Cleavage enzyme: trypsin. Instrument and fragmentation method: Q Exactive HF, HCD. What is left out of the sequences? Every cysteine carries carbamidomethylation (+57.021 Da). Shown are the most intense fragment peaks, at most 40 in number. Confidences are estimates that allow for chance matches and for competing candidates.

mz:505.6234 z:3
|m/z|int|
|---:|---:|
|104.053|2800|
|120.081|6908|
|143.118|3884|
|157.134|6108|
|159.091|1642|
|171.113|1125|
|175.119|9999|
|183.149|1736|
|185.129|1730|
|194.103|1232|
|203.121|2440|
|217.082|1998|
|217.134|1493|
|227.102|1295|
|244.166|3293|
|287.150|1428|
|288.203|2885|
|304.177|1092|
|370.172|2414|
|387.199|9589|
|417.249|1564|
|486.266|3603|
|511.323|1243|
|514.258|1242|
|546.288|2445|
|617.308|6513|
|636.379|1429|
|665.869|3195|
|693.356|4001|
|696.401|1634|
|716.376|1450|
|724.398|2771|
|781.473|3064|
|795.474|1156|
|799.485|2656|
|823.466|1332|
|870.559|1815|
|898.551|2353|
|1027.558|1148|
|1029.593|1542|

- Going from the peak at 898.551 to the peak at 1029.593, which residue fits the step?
  The interval measures 131.042 and matches methionine (M), residue mass 131.040.

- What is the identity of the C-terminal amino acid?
  Arginine, i.e. R.

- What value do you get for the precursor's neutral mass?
  1513.848 Da = 3 × (m/z − 1.00728).

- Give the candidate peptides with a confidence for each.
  {"ALFRPITVMVPDR": 0.99}

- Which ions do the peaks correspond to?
  175.119: y1+, 387.199: y3+, 194.103: y3++, 486.266: y4+, 617.308: y5+, 716.376: y6+, 1027.558: y9+, 665.869: y11++, 185.129: b2+, 799.485: b7+, 898.551: b8+, 1029.593: b9+, 370.172: y3-NH3+, 781.473: b7-H2O+, 157.134: a2+, 870.559: a8+, 304.177: FR internal, 104.053: immonium M, 120.081: immonium F